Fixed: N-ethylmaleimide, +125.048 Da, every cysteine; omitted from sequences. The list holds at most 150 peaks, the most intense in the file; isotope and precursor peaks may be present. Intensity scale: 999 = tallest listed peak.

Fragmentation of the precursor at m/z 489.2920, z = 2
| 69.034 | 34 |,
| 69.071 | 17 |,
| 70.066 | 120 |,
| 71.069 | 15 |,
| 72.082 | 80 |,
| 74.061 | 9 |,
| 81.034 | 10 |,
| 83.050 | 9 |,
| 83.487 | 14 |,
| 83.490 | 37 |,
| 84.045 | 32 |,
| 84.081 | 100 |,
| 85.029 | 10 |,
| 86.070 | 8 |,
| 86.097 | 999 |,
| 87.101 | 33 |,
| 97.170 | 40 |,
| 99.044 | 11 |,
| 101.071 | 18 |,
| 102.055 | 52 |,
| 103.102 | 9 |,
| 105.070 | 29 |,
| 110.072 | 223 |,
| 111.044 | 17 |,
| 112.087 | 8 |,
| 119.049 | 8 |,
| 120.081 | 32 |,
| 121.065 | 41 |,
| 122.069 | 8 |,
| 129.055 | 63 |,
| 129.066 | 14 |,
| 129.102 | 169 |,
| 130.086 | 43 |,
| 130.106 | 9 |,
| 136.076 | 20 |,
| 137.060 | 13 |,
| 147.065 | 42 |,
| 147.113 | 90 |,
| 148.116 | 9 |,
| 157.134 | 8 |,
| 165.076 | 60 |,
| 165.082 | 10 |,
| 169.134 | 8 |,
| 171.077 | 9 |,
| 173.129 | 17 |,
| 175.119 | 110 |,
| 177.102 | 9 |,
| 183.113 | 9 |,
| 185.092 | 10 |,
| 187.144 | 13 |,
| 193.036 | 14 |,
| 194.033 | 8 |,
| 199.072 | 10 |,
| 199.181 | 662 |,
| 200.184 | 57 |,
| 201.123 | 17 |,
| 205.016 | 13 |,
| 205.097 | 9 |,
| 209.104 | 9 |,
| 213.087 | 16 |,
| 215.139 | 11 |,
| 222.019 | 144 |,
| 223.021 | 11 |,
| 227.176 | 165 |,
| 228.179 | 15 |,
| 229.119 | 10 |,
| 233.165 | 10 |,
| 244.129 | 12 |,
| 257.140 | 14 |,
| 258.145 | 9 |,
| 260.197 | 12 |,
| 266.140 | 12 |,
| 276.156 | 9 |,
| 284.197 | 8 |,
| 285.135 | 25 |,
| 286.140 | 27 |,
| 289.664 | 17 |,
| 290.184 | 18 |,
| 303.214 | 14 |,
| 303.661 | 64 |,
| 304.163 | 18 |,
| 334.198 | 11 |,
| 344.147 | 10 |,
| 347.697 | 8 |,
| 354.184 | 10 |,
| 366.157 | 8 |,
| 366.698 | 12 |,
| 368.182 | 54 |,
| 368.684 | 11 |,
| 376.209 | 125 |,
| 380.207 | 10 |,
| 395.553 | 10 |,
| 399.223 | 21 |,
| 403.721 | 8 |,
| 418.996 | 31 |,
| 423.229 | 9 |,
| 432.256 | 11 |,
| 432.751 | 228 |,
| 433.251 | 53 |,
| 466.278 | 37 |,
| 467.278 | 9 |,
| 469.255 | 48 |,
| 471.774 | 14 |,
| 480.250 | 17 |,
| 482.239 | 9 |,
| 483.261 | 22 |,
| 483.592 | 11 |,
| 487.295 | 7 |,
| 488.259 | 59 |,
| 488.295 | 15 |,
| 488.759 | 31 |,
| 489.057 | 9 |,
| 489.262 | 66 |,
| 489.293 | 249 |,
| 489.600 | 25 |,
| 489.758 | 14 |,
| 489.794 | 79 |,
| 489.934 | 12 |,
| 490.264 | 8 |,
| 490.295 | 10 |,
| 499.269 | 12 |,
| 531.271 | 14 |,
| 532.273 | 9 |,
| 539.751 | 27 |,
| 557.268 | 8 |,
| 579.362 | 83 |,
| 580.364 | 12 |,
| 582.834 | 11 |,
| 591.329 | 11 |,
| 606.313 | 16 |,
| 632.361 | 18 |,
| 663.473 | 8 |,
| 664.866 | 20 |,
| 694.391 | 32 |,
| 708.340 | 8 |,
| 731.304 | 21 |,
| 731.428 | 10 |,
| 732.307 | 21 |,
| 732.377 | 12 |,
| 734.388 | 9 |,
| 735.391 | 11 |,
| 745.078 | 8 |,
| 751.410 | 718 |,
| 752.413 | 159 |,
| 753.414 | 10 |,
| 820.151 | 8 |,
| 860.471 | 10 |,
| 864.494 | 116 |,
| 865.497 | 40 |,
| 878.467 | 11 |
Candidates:
- IIGDLYKR | firm, 99%
Formula: C45H76N12O12; Calculated mass: 976.5706 Da; Bonds covered: 7 of 7; From protein: LD29171p (Sec71, Q9VJW1); Taxon: Drosophila melanogaster; Neutral mass: 976.569 Da
Peak assignments:
175.119 y1
303.214 y2
466.278 y3
579.362 y4
290.184 y4²⁺
694.391 y5
347.697 y5²⁺
751.410 y6
376.209 y6²⁺
864.494 y7
432.751 y7²⁺
227.176 b2
284.197 b3
399.223 b4
734.388 y6-NH3
199.181 a2
489.293 parent²⁺
201.123 internal-DL-CO
229.119 internal-DL
286.140 internal-IGD
84.081 imm(K-NH3)
86.097 imm(L/I)
112.087 imm(R-NH3)
136.076 imm(Y)
87.101 imm(L/I) M+1
200.184 a2 M+1
228.179 b2 M+1
433.251 y7²⁺ M+1
467.278 y3 M+1
489.794 parent²⁺ M+1
490.295 parent²⁺ M+2
580.364 y4 M+1
752.413 y6 M+1
753.414 y6 M+2
865.497 y7 M+1

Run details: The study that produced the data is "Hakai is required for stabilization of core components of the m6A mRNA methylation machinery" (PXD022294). Origin (species): Drosophila melanogaster. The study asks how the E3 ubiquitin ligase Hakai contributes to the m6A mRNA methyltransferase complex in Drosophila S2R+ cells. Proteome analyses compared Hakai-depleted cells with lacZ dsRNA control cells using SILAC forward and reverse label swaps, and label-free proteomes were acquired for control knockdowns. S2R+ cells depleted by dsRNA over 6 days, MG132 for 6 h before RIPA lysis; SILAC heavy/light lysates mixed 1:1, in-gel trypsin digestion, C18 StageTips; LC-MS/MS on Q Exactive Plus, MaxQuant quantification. The sample: strain: S2R+; material: cells; genotype: control knockdown (lacZ dsRNA). Proteolytic enzyme: trypsin. The peptide ions were fragmented by HCD; the mass spectrometer was Q Exactive Plus.